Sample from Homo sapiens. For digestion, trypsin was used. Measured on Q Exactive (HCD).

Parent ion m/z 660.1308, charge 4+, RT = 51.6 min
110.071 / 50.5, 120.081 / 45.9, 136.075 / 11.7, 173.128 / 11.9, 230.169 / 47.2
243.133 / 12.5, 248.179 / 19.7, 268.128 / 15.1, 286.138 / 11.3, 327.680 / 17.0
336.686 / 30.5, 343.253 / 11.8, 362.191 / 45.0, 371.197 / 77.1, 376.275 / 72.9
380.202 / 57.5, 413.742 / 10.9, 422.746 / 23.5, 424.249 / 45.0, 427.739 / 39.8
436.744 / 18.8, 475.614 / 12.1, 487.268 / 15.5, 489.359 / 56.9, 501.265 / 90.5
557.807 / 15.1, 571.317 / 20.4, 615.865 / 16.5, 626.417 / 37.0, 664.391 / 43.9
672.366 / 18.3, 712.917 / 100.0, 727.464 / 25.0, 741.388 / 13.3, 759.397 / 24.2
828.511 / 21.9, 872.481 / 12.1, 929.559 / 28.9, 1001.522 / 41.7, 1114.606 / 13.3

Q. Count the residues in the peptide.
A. 20 residues in total.

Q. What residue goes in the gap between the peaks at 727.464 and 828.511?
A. The gap equals 101.047 and corresponds to threonine (T), which has a residue mass of 101.048.

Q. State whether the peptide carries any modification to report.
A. Yes, this peptide has a TMT 6/10/11-plex tag on the N-terminus and a TMT 6/10/11-plex tag on K20.

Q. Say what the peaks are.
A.
y1	376.28
y2	489.36
y3	626.42
y4	727.46
y5	828.51
y6	929.56
y9^2	615.87
y10^2	664.39
y11^2	712.92
y11^3	475.61
b2	424.25
b3	571.32
b4	672.37
b4^2	336.69
b5	759.40
b5^2	380.20
b6	872.48
b6^2	436.74
b7	1001.52
b7^2	501.27
b8	1114.61
b8^2	557.81
b4-18^2	327.68
b5-18	741.39
b5-18^2	371.20
b6-18^2	427.74
internal-LE	243.13
internal-PST-18	268.13
internal-PST	286.14
imm. H	110.07
imm. F	120.08
cleaved tag	230.17

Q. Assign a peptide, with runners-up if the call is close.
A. (tmt)-GHFTSLELVPPSTLTTTHLK(tmt)
Certainty: very strong

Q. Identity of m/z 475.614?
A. m/z 475.614 represents y11^3, namely the last 11 residues (PPSTLTTTHLK), charge 3+.

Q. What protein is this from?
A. Microtubule-actin cross-linking factor 1, isoforms 1/2/3/4/5 (MACF1, Q9UPN3), residues 530 to 549.

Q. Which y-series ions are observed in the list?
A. y1, y2, y3, y4, y5, y6, y9, y10 and y11.